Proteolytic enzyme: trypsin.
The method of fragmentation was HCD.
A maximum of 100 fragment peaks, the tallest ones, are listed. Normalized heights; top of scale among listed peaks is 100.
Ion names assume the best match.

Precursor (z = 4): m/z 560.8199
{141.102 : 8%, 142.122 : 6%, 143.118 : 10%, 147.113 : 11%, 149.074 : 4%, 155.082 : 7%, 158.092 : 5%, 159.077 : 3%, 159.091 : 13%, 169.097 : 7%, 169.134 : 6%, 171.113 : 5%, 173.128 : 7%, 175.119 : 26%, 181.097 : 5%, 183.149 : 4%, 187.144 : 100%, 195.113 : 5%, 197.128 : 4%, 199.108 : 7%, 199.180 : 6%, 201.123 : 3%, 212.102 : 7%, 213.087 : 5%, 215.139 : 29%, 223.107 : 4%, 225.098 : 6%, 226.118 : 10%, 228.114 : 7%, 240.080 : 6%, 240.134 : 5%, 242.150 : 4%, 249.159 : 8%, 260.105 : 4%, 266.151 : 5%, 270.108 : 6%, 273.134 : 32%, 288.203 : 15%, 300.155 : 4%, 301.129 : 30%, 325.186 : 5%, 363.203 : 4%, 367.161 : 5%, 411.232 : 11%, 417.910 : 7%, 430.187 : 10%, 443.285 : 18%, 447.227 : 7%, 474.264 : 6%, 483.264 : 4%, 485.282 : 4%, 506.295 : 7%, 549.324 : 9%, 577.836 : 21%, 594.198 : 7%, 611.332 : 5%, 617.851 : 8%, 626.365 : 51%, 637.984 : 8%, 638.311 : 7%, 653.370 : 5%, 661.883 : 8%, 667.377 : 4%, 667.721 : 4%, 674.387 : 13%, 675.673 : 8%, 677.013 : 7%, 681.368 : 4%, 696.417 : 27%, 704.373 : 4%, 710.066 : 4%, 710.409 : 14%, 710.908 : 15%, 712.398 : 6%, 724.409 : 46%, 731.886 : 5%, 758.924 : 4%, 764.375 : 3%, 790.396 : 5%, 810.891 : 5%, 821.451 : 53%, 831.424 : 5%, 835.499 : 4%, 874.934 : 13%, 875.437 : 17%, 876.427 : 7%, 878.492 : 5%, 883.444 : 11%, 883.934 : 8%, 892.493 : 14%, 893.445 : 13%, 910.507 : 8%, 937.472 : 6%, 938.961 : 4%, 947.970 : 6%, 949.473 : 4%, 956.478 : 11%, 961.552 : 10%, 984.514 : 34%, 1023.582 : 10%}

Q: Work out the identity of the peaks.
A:
b8 821.451
y11++ 626.365
b7 724.409
a7 696.417
y1 175.119
y10++ 577.836
y7++ 443.285
y13++ isotope 710.908
y13++ 710.409
b8++ 411.232
APG internal 226.118
y9++ 549.324
y11-NH3++ 617.851
y12++ 661.883
y14+++ 506.295
y11+++ 417.910
GPD internal 270.108
PAA internal 240.134
b6 653.370
PGPD internal 367.161
y17++ 878.492
y1-NH3 158.092
APP internal 266.151
b2 242.150
b4 485.282
PPAP internal 363.203
y14++ 758.924

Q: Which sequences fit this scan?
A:
  LQSRPAAPPAPGPDQLTLRVR [high]

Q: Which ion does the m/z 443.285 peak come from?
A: The ion observed at m/z 443.285 is y7++. It represents the last 7 residues (QLTLRVR), charge 2+.

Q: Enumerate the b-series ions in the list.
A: b2, b4, b6, b7 and b8.

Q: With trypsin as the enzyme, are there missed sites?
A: The enzyme failed to cut after R19, giving a count of 1.

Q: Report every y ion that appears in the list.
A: y1, y7, y9, y10, y11, y12, y13, y14 and y17.